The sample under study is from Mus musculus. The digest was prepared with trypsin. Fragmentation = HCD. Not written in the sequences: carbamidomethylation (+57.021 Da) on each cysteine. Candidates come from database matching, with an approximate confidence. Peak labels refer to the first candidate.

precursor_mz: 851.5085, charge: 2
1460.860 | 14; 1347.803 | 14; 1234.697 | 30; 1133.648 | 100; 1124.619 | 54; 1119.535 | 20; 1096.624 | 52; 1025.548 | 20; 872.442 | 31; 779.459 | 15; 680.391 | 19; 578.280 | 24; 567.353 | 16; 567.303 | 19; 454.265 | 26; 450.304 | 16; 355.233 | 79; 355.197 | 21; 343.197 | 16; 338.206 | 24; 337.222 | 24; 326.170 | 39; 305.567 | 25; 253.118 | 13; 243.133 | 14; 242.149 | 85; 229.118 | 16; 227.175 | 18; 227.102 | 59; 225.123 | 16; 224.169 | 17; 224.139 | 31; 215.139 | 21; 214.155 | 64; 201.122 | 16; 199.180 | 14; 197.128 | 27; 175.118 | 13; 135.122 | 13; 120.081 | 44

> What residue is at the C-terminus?
Lysine, i.e. K.

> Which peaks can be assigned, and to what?
- 1133.648: y11
- 242.149: b2
- 355.233: b3
- 214.155: a2
- 224.139: b2-H2O
- 1234.697: y12
- 197.128: LT-H2O internal
- 454.265: PSAVV internal
- 337.222: b3-H2O
- 338.206: b3-NH3
- 355.197: PSAV internal
- 215.139: LT internal
- 680.391: y6
- 567.303: y5
- 227.175: LL internal
- 224.169: y2
- 225.123: b2-NH3
- 229.118: VE internal
- 450.304: b4-H2O
- 201.122: VE-CO internal
- 567.353: PSAVVI internal
- 779.459: y7
- 1460.860: y14
- 199.180: LL-CO internal
- 135.122: y1-H2O

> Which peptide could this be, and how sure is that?
QLLLTPSAVVIVEDAK[+6.0201] (99%)

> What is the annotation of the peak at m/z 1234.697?
m/z 1234.697 is due to y12, that is, the last 12 residues (TPSAVVIVEDAK), charge 1+.

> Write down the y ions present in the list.
y2, y5, y6, y7, y11, y12 and y14.